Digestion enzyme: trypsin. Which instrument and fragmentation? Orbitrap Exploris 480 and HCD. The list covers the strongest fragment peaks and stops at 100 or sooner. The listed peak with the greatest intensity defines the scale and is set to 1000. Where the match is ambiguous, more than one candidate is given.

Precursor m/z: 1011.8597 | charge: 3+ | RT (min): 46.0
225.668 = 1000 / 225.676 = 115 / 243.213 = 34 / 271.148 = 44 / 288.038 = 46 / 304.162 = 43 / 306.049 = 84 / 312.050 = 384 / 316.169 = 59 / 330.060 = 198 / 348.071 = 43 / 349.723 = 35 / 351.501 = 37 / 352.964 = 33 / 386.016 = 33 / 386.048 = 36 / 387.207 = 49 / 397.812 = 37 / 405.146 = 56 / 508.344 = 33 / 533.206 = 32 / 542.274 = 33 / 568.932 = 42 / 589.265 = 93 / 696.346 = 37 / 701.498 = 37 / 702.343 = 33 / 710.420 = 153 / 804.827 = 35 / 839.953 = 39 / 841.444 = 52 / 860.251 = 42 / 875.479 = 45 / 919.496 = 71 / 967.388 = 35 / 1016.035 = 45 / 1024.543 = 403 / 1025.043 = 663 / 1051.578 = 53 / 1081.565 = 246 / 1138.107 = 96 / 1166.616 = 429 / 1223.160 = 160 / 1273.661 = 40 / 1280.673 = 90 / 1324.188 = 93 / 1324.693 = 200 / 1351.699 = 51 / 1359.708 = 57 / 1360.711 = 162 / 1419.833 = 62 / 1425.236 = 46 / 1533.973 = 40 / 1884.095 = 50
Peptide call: AIMASDLGLNPNSAGSDIRVPLPPLTEER
Probability: 99%
Next best: n/a
Chemical formula: C130H217N37O44S
Theoretical neutral mass: 3032.5601 Da
Backbone bonds with an ion: 15 of 28
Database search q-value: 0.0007
Measured neutral mass: 3032.557 Da
Order not shown by the fragments: A1-I2, P11-S13, G15-D17, I18-V20, P21-L22, P23-E27, E28-R29
Fragment ions: {"304.162": "y2 +ER", "841.444": "y7", "1051.578": "y9 +PL", "1419.833": "y12 +IRV", "710.420": "y12^2", "839.953": "y15^2 +GSD", "875.479": "y16^2 +A", "1024.543": "y19^2 +PNS", "1081.565": "y20^2 +N", "1138.107": "y21^2 +L", "1166.616": "y22^2 +G", "1223.160": "y23^2 +L", "1280.673": "y24^2 +D", "1324.188": "y25^2 +S", "1359.708": "y26^2 +A", "1425.236": "y27^2 +M", "316.169": "b3 +AIM", "387.207": "b4 +A", "589.265": "b6 +SD", "702.343": "b7 +L", "1016.035": "y19-17^2", "405.146": "internal MASD", "1025.043": "y19^2 isotope", "1324.693": "y25^2 isotope"}